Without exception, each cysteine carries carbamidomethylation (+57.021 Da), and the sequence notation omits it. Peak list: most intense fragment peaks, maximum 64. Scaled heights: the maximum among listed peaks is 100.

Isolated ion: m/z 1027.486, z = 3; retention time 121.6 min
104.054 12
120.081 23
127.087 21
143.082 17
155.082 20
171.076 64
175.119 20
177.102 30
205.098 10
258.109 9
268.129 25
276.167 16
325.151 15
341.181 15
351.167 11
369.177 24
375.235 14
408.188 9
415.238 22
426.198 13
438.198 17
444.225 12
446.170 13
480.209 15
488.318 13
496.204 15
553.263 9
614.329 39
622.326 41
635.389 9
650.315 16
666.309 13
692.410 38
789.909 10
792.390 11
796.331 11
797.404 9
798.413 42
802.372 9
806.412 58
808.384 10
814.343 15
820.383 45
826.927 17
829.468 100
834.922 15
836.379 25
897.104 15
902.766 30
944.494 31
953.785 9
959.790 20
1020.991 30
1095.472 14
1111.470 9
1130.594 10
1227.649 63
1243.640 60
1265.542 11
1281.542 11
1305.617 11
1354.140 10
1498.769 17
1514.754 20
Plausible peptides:
- GFP[+15.9949]GPP[+15.9949]GP[+15.9949]DGLP[+15.9949]GSMGPP[+15.9949]GTPSVDHGFLVTR (0.55)
- GFP[+15.9949]GPP[+15.9949]GP[+15.9949]DGLPGSM[+15.9949]GPP[+15.9949]GTPSVDHGFLVTR (0.05)
- none of these (0.40)
The site of the modification is ambiguous.
Measured neutral mass: 3079.436 Da
Interpreted peaks (first sequence):
104.054	M immonium
120.081	F immonium
127.087	internal GP-CO
143.082	internal P[+15.9949]G-CO
155.082	internal GP
171.076	internal P[+15.9949]G
175.119	y1
177.102	a2
205.098	b2
258.109	internal P[+15.9949]GS
268.129	internal P[+15.9949]GP
276.167	y2
325.151	internal GPP[+15.9949]G
341.181	internal GLP[+15.9949]G
369.177	internal PP[+15.9949]GT
375.235	y3
415.238	y7 2+
438.198	internal P[+15.9949]GPP[+15.9949]G
446.170	internal P[+15.9949]GSMG
488.318	y4
496.204	internal PP[+15.9949]GP[+15.9949]D
553.263	internal PP[+15.9949]GTPS
614.329	y11 2+
635.389	y5
692.410	y6
798.413	y15 2+
826.927	y16 2+
829.468	y7
944.494	y8
1020.991	y20 2+
1130.594	y10
1227.649	y11
1498.769	y14

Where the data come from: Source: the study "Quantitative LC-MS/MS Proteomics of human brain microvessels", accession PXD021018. Sample from Homo sapiens. Sample details: material: brain microvessels; extract: tryptic peptides (FASP). Proteins were subjected to digestion with trypsin. Run on Q Exactive HF, fragmented with HCD.